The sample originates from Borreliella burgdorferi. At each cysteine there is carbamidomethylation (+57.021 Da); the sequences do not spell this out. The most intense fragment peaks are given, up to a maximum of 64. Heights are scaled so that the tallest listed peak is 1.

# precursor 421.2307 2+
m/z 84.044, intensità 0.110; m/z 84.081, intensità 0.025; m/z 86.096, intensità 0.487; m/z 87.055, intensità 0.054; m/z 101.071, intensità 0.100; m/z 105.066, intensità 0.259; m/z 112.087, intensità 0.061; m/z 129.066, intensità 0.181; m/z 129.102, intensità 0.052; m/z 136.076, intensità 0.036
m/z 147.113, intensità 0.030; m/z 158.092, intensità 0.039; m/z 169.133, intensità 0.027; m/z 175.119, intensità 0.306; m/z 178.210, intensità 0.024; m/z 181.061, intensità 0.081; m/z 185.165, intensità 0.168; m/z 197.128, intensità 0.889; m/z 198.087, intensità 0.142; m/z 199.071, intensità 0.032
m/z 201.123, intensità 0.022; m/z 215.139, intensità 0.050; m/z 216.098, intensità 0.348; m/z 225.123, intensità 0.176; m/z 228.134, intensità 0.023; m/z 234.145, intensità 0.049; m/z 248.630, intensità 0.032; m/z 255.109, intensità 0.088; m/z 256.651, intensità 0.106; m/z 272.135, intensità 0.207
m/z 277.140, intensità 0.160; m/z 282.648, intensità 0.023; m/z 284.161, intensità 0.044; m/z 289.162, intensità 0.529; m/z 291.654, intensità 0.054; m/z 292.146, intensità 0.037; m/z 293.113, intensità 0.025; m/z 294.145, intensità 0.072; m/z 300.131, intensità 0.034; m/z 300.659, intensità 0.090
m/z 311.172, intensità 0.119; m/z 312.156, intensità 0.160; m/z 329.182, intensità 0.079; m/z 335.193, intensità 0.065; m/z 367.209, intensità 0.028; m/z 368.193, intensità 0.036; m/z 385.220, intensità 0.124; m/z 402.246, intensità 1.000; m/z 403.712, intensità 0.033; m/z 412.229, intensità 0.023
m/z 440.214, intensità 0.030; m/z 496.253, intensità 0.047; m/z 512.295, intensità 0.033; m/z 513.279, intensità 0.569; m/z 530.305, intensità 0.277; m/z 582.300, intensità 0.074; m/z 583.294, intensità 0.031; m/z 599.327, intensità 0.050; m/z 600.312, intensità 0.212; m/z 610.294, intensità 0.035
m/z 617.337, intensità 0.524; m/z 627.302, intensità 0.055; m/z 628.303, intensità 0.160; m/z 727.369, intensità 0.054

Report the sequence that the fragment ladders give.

The precursor appears at m/z 421.2307 with charge 2+; its neutral mass is 840.447 Da.

For the y series, read from the C-terminus and start from water plus a proton (19.018):
y1 175.119: +156.101 = R
y2 289.162: +114.043 = N
y3 402.246: +113.084 = L/I
y4 530.305: +128.059 = Q
y5 617.337: +87.032 = S
Step from the final y ion to the whole peptide (MH+): 224.12 = a gap, left open

In the b series, reading runs from the N-terminus and begins at a proton (1.007):
b? 225.123: +224.116 = a gap, left open
b? 312.156: +87.033 = S
b? 440.214: +128.058 = Q
Remaining mass between the last b ion and MH+ - H2O: 383.23 = a gap, left open

Combined: [gap 224.116]SQLNR. These steps give only the mass of each gap. Leu and Ile weigh the same, so both are written L.

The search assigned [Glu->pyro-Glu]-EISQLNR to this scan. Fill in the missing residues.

Gap 224.116 -> [Glu->pyro-Glu]-EI (224.116)
The whole peptide comes to 840.445 Da, against 840.447 measured.

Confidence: secure
Peak identities: 175.119 is y1, 289.162 is y2, 402.246 is y3, 530.305 is y4, 617.337 is y5, 225.123 is b2, 312.156 is b3, 440.214 is b4, 158.092 is y1-NH3, 272.135 is y2-NH3, 385.220 is y3-NH3, 512.295 is y4-H2O, 513.279 is y4-NH3, 599.327 is y5-H2O, 600.312 is y5-NH3, 300.659 is y5-NH3++, 294.145 is b3-H2O, 84.044 is a1, 197.128 is a2, 284.161 is a3, 412.229 is p-H2O++, 198.087 is SQ-H2O internal, 201.123 is IS internal, 216.098 is SQ internal, 228.134 is LN internal, 311.172 is ISQ-H2O internal, 329.182 is ISQ internal, 86.096 is imm L/I, 87.055 is imm N, 101.071 is imm Q, 112.087 is imm R-NH3